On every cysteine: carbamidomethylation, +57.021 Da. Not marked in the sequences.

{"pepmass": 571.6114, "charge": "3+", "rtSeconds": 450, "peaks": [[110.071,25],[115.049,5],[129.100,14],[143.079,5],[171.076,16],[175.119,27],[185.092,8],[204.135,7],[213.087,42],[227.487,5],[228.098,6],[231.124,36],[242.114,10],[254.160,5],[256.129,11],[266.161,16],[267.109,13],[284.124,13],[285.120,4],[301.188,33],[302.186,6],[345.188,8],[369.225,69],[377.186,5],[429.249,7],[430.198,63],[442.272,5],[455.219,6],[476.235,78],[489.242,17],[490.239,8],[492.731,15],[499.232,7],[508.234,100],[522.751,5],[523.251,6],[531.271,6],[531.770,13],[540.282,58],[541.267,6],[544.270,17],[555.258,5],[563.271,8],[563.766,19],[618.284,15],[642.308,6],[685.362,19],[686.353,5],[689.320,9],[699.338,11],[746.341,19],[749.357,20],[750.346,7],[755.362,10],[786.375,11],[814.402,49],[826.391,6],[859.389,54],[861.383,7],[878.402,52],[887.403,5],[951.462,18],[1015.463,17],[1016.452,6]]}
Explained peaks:
| m/z | ion |
|---|---|
| 175.119 | y1 |
| 369.225 | y3 |
| 541.267 | y5 |
| 642.308 | y6 |
| 699.338 | y7 |
| 786.375 | y8 |
| 887.403 | y9 |
| 254.160 | b2 |
| 755.362 | b6 |
| 826.391 | b7 |
| 523.251 | y5-H2O |
| 455.219 | b8-H2O++ |
| 499.232 | b9-NH3++ |
Proposed peptide: RPKEEDATSGTGDPPR
Certainty: probable
Modified residues: none | Chemical formula: C69H113N23O28 | Calculated monoisotopic mass: 1711.8125 Da | Precursor mass error: -0.1 ppm | Matched intensity: 15% | Bonds covered: 9 of 15 | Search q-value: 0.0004 | Protein match: Ubiquitin carboxyl-terminal hydrolase (USP5, F1N3P2) | Position in protein: 78-93 | Protein's organism: Bos taurus | Measured neutral mass: 1711.812 Da | Order not fixed by the main ion series: R1-P2, K3-D6, G12-D13

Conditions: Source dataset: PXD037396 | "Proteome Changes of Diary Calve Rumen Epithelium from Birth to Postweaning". The origin of the sample is Bos taurus. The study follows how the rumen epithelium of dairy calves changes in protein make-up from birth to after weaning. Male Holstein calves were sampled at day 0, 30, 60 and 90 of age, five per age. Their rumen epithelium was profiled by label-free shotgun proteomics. Experimental condition: strain: Holstein; material: rumen epithelium. Proteins were cut into peptides with trypsin. Measured on Q Exactive HF (HCD).